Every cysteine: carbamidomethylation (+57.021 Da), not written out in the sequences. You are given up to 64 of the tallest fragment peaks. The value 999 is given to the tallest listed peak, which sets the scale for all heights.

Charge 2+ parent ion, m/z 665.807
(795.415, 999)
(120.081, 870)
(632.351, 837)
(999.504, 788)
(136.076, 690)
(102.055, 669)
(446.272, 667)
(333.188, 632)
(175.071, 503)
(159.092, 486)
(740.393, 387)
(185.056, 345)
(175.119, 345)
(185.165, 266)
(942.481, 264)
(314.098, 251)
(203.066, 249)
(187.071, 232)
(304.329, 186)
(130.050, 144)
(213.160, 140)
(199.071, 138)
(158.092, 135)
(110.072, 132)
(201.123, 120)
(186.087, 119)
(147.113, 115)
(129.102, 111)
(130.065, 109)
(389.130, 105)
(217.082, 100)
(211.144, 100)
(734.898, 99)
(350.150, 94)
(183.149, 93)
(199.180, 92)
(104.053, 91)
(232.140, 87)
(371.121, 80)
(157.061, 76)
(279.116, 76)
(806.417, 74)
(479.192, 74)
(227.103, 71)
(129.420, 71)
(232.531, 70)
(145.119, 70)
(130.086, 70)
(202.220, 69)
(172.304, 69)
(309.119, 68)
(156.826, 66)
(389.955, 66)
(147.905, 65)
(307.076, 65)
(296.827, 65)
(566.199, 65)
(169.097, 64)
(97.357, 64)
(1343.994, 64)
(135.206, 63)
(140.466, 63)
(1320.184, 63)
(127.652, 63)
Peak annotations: 102.055 [imm. E], 120.081 [imm. F], 136.076 [imm. Y], 158.092 [y1-NH3], 159.092 [imm. W], 175.071 [a2], 175.119 [y1], 185.056 [b2-H2O], 187.071 [internal EG], 199.071 [internal SE-H2O], 203.066 [b2], 217.082 [internal SE], 232.140 [y2], 314.098 [b3-H2O], 333.188 [y3], 350.150 [internal YW], 371.121 [b4-H2O], 389.130 [b4], 446.272 [y4], 632.351 [y5], 795.415 [y6], 942.481 [y7], 999.504 [y8]
Peptide call: DSEGFYWITGR, probability 99%
Calculated mass: 1329.5990 Da; Share of listed intensity explained: 71%; Cleavages seen: 9 of 10; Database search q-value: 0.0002; Observed mass: 1329.599 Da; Order not fixed by the main ion series: D1-S2

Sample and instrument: Digestion: trypsin. Note that the instrument was Q Exactive.